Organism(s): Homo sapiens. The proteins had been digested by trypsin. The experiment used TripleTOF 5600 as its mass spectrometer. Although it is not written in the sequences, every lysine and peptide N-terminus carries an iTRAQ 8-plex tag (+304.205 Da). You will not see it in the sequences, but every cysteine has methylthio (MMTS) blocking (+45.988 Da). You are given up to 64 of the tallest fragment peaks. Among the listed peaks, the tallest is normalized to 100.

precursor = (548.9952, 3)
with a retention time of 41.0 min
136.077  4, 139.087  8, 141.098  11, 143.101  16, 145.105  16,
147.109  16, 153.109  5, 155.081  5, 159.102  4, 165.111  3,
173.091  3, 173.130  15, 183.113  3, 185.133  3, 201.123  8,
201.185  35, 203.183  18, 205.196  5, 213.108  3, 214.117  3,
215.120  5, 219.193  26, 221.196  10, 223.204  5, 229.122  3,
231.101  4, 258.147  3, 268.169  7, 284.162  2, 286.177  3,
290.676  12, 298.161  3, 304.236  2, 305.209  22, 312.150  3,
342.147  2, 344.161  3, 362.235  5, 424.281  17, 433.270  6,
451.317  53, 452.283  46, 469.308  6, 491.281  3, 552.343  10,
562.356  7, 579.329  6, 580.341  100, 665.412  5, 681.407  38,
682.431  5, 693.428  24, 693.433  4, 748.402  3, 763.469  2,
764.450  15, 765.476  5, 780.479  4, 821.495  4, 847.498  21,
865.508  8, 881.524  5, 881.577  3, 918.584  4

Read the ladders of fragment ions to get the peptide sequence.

From precursor m/z 548.9952 and charge 3+, the neutral mass comes to 1643.964 Da.

Reading the y ions from the C-terminus, with water plus a proton (19.018) as the start:
y1 451.317: +432.299 = K(+304.21)
y3 681.407: +230.090 = a mass that would fit E + T, or M + V
y4 780.479: +99.072 = V
y5 881.524: +101.045 = T
End of the y ladder to MH+: 763.45 = an unread stretch

The b-ion series, read from the N-terminus, with a start of 1.007 (one proton):
b1 452.283: +451.276 = F with the terminal +304.21
b2 580.341: +128.058 = Q
b3 693.428: +113.087 = L/I
b4 764.450: +71.022 = A
b5 865.508: +101.058 = T

Sequence with mass gaps: FQLATV(230.090 Da)K. Read L as L or I.

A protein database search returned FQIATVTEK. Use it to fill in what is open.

230.090 Da is TE, whose residues add up to 230.090.
Whole peptide: calculated 1643.971 Da, measured 1643.964.

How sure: 99%
Annotated peaks: 155.081 -> int. AT-18; 173.091 -> int. AT; 173.130 -> int. TV-28; 183.113 -> int. TV-18; 201.123 -> int. TV; 286.177 -> int. IAT; 424.281 -> a1; 451.317 -> y1; 452.283 -> b1; 552.343 -> a2; 562.356 -> y2-18; 580.341 -> b2; 681.407 -> y3; 693.428 -> b3; 764.450 -> b4; 780.479 -> y4; 847.498 -> b5-18; 865.508 -> b5; 881.524 -> y5